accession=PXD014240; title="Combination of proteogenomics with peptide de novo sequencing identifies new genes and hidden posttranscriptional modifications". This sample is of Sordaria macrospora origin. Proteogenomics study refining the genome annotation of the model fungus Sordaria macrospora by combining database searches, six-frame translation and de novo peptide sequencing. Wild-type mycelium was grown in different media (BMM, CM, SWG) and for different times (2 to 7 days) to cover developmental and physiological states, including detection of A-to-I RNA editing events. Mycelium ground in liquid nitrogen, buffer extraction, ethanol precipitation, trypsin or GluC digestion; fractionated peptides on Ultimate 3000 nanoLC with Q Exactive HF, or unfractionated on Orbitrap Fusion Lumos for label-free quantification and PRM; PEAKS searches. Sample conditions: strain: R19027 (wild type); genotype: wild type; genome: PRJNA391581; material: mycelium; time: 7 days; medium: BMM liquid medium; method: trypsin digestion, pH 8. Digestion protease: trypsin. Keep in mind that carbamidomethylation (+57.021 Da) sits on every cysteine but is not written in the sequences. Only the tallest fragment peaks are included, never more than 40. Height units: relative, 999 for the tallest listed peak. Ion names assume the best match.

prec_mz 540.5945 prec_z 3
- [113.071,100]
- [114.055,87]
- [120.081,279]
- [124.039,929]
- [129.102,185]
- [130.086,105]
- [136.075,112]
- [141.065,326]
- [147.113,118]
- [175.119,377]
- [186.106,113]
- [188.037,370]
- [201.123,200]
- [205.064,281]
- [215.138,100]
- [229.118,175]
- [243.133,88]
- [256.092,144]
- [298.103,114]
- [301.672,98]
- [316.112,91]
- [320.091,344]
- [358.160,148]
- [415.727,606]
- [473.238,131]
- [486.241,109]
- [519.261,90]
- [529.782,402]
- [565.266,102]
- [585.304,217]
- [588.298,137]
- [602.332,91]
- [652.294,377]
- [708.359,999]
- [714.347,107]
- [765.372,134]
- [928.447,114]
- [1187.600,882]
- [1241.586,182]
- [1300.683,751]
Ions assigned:
y1 175.119
y5 602.332
y5^2+ 301.672
y7^2+ 415.727
y8^2+ 473.238
y9^2+ 529.782
y10 1187.600
y11 1300.683
y12^2+ 708.359
b2 205.064
b3 320.091
y4-NH3 486.241
y4-H2O^2+ 243.133
y5-NH3 585.304
y6-NH3 714.347
y8-NH3 928.447
b2-CH4SO 141.065
b3-CH4SO 256.092
p-CH4SO^3+ 519.261
internal DL-CO 201.123
internal DL 229.118
internal DLE 358.160
Putative peptide: GM[Oxidation]DLEIDVEVGRDR - 0.99
PTMs: oxidation on M2
Monoisotopic mass: 1618.7621 Da
Explained intensity: 65%
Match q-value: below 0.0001
Stretches of unproven order: G1-M2, V8-E9, V10-D13